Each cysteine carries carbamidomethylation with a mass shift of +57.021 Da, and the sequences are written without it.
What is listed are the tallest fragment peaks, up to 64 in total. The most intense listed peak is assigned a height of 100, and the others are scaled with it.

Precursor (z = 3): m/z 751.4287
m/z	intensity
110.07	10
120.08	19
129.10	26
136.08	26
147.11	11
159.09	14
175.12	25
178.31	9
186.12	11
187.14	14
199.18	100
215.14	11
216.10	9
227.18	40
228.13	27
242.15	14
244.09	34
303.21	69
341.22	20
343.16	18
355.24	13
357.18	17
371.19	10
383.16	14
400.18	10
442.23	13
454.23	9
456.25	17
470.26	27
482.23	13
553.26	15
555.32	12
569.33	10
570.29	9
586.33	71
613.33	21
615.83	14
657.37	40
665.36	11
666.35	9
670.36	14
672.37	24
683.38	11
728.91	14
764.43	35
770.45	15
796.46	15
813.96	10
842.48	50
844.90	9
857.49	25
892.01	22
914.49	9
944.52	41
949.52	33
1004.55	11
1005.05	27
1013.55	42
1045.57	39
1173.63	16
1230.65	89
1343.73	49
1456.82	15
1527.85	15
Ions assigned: y1+ +R = 175.12; y2+ +K = 303.21; y5+ +PAD = 586.33; y6+ +A = 657.37; y7+ +L = 770.45; y8+ +S = 857.49; y9+ +S = 944.52; y10+ +T = 1045.57; y11+ +Q = 1173.63; y12+ +G = 1230.65; y12++ = 615.83; y13+ +I = 1343.73; y13++ = 672.37; y14+ +I = 1456.82; y14++ = 728.91; y15+ +A = 1527.85; y15++ = 764.43; y16++ +V = 813.96; y17++ +G = 842.48; y18++ +V = 892.01; y19++ +D = 949.52; y20++ +Q = 1013.55; b2+ +II = 227.18; b3+ +Q = 355.24; b4+ +D = 470.26; b5+ +V = 569.33; b8+ +GVA = 796.46; y20-H2O++ = 1004.55; y20-NH3++ = 1005.05; a2+ = 199.18; int. QD-CO = 216.10; int. GVA = 228.13; int. IQ = 242.15; int. QD = 244.09; int. GVAI = 341.22; int. QDV = 343.16; int. IQD = 357.18; int. DVGV = 371.19; int. IQDV = 456.25
Interpretation: IIQDVGVAIIGQTSSLAPADKR
Estimated confidence: 99%
PTMs: none
Chemical formula: C98H170N28O32
Calculated mass: 2251.2536 Da
Observed mass: 2251.264 Da

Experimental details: Proteins were proteolysed with trypsin. The peptide ions were fragmented by HCD; the mass spectrometer was Orbitrap Fusion Lumos.